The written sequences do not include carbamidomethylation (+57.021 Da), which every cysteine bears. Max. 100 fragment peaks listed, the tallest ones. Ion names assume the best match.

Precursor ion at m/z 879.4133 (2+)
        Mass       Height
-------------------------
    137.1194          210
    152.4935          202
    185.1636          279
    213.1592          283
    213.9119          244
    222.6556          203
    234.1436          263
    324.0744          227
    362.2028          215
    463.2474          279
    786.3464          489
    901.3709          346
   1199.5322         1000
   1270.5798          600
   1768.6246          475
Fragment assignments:
234.1436 y2 +SK
362.2028 y3 +Q
463.2474 y4 +T
786.3464 y6 +CY
901.3709 y7 +D
1199.5322 y10 +GIQ
1270.5798 y11 +A
213.1592 b2 +VL
185.1636 a2
Assignment: VLQM(ox)AGIQDCYTQSK - confident
Monoisotopic mass: 1756.8124 Da

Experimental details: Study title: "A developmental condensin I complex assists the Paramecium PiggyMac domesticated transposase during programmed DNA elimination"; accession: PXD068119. The sample originates from Paramecium tetraurelia. The peptides come from proteins digested with trypsin. Acquired on timsTOF Pro 2.